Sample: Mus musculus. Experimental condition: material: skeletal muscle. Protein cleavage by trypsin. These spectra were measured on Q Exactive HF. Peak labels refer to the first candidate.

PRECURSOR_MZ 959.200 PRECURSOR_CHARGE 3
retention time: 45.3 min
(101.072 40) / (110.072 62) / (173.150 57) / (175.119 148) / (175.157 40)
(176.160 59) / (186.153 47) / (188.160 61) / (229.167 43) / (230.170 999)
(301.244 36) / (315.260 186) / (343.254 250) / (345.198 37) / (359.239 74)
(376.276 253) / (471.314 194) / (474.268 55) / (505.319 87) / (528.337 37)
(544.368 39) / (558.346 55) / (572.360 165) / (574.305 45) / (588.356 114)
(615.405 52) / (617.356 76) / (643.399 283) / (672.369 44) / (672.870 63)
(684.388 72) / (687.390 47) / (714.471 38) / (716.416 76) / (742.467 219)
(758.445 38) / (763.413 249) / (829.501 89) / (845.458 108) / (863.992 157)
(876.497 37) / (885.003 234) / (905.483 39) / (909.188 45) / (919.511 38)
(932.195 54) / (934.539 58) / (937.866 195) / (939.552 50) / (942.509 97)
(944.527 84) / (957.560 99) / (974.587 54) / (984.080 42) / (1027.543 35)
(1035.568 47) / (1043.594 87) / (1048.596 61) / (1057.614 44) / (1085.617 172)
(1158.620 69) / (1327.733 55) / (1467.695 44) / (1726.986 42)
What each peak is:
* 101.07 = immonium Q
* 230.17 = tag ion
* 315.26 = a1
* 343.25 = b1
* 376.28 = y1
* 471.31 = b2
* 505.32 = y2
* 544.37 = a3
* 572.36 = b3
* 588.36 = y3-CH4SO
* 615.41 = a4
* 643.40 = b4
* 684.39 = int. PNK[TMT6plex]D
* 714.47 = a5
* 716.42 = y4-CH4SO
* 742.47 = b5
* 829.50 = b6
* 845.46 = y5-CH4SO
* 876.50 = b12-NH3^2+
* 885.00 = b12^2+
* 934.54 = b13^2+
* 937.87 = precursor-CH4SO^3+
* 939.55 = b7-H2O
* 944.53 = y6-CH4SO
* 957.56 = b7
* 984.08 = b14^2+
* 1043.59 = y7-CH4SO
* 1048.60 = b15^2+
* 1085.62 = b8
* 1158.62 = y8-CH4SO
* 1726.99 = y11-CH4SO
Leading candidate: [TMT6plex]-LQTAVSQQPNK[TMT6plex]DVVEQM[Oxidation]EK[TMT6plex]
How sure: 99%
Molecular formula: C115[13C]12H214N29[15N]3O40S | Bond coverage: 14 of 18 | Neutral mass: 2874.578 Da